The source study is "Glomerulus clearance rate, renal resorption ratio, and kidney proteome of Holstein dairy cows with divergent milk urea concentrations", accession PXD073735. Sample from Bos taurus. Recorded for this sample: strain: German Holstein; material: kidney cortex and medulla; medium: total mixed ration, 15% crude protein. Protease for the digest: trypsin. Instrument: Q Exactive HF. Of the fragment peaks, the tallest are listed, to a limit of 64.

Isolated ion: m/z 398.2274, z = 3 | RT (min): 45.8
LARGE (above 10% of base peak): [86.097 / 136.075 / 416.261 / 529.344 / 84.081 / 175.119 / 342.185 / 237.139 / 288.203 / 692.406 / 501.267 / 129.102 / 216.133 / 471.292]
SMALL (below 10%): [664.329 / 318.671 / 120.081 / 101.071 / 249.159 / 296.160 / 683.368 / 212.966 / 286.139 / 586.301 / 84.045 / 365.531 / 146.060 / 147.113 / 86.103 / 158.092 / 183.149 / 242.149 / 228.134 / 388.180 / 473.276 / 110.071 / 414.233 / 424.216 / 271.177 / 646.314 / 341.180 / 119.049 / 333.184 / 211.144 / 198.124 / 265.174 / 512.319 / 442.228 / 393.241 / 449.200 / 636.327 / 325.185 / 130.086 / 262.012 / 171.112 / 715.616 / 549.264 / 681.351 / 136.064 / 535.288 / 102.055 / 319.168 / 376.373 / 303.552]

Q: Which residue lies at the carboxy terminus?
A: R, that is, arginine.

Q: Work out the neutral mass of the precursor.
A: The value is 1191.660 Da, the product of (m/z − 1.00728) and 3.

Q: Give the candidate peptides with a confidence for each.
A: SKN[Deamidated]GIYLQLR (0.95)

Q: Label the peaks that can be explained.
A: 86.097 [immonium L/I], 136.075 [immonium Y], 416.261 [y3], 529.344 [y4], 84.081 [immonium K-NH3], 175.119 [y1], 288.203 [y2], 692.406 [y5], 501.267 [b5], 216.133 [b2], 664.329 [b6], 101.071 [immonium Q], 286.139 [int. N[Deamidated]GI], 84.045 [immonium Q-NH3], 158.092 [y1-NH3], 242.149 [int. LQ], 388.180 [b4], 414.233 [int. KN[Deamidated]GI], 271.177 [y2-NH3], 646.314 [b6-H2O], 198.124 [b2-H2O], 265.174 [y4²⁺], 512.319 [y4-NH3], 449.200 [int. N[Deamidated]GIY], 171.112 [int. GI]